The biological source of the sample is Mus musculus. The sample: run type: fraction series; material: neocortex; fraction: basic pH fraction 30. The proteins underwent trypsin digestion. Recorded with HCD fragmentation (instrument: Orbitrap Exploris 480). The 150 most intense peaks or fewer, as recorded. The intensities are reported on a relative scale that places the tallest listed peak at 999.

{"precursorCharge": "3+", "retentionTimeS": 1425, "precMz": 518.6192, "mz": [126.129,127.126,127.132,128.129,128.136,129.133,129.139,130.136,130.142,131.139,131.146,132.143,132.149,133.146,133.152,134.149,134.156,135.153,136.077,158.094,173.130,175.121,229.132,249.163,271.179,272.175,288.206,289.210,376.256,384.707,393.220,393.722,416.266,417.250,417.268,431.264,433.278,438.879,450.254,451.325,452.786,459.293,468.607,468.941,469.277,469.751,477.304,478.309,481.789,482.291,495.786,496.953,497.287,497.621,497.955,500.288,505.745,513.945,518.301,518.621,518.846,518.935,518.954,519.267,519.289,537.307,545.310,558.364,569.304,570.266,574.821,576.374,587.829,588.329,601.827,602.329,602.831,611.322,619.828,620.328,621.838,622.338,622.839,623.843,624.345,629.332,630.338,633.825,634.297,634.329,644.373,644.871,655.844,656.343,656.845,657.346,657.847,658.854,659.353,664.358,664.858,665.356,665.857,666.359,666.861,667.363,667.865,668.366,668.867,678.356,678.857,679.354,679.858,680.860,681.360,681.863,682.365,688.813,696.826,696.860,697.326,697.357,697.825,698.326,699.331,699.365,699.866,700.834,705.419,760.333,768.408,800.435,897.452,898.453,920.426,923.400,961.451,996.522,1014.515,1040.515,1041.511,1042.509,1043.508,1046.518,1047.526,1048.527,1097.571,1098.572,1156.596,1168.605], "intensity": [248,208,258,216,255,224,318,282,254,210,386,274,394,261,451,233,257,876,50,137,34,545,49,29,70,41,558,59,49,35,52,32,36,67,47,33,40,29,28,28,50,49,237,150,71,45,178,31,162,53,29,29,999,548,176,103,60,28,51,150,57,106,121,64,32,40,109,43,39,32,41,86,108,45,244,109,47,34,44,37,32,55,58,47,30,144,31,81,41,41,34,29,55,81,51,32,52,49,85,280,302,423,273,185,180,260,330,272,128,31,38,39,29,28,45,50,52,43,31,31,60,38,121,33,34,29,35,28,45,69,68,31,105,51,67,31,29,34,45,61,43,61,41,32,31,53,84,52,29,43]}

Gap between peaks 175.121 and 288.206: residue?
Measured gap 113.085 versus residue mass 113.084: a match to leucine or isoleucine (L/I).

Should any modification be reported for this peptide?
Yes, it has a TMTpro tag on the N-terminus and oxidation on M7.

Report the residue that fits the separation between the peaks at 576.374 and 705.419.
Gap 129.045: glutamate (E), residue mass 129.043.

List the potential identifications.
(+304.21)-ATVEREM(+15.99)ELR, very high

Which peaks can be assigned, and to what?
126.129 reporter ion, 127.126 reporter ion, 127.132 reporter ion, 128.129 reporter ion, 128.136 reporter ion, 129.133 reporter ion, 129.139 reporter ion, 130.136 reporter ion, 130.142 reporter ion, 131.139 reporter ion, 131.146 reporter ion, 132.143 reporter ion, 132.149 reporter ion, 133.146 reporter ion, 133.152 reporter ion, 134.149 reporter ion, 134.156 reporter ion, 135.153 reporter ion, 158.094 y1-NH3, 175.121 y1, 271.179 y2-NH3, 288.206 y2, 289.210 y2 isotope, 376.256 b1, 417.250 y3, 431.264 b5++, 459.293 b2-H2O, 477.304 b2, 478.309 b2 isotope, 495.786 b6++, 497.287 precursor-CH4SO+++, 497.621 precursor-CH4SO+++ isotope, 497.955 precursor-CH4SO+++ 2nd isotope, 500.288 y4-CH4SO, 518.621 precursor+++, 518.954 precursor+++ isotope, 519.289 precursor+++ 2nd isotope, 558.364 b3-H2O, 569.304 b7++, 576.374 b3, 629.332 y5-CH4SO, 630.338 y5-CH4SO isotope, 633.825 b8++, 634.329 b8++ isotope, 681.360 b9-H2O++, 681.863 b9-H2O++ isotope, 682.365 b9-H2O++ 2nd isotope, 705.419 b4, 961.451 y7-NH3

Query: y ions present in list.
y1, y2 and y3.